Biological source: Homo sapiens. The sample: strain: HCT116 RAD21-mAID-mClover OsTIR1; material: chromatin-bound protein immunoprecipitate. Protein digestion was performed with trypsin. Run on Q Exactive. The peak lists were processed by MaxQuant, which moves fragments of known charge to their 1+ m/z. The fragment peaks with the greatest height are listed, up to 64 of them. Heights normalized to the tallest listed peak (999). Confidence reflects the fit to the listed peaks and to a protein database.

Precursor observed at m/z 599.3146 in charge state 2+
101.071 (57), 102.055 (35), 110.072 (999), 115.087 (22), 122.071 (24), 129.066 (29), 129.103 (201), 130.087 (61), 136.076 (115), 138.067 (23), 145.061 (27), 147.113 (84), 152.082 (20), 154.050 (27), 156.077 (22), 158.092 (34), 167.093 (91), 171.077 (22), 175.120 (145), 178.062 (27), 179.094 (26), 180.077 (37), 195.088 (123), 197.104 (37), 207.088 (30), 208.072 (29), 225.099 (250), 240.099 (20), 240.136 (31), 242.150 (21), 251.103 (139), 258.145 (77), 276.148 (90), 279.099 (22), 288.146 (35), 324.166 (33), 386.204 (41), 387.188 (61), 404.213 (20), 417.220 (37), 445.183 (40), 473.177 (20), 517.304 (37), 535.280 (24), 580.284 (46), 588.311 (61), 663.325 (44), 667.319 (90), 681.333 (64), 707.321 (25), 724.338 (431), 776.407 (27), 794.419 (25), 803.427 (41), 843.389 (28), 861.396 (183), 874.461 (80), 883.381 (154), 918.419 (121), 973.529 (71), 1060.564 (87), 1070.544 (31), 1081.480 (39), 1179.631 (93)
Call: HSVASAQLQEK - 99%
Elemental formula: C50H84N16O18; Monoisotopic mass: 1196.6149 Da; Source protein: Zinc finger CCCH-type with G patch domain-containing protein (ZGPAT, Q8N5A5); Protein positions: 487-497; Precursor neutral mass: 1196.615 Da; Stretches of unproven order: S5-Q7, Q9-E10
Fragment matches:
  101.071 Imm-Q
  102.055 Imm-E
  110.072 Imm-H
  129.103 y1-H2O
  130.087 y1-NH3
  147.113 y1
  197.104 a2
  207.088 b2-H2O
  225.099 b2
  242.150 QL internal
  258.145 y2-H2O
  324.166 b3
  386.204 y3-H2O
  387.188 y3-NH3
  404.213 y3
  517.304 y4
  663.325 b7-H2O
  681.333 b7
  776.407 b8-H2O
  794.419 b8
  803.427 y7
  874.461 y8
  973.529 y9
  1060.564 y10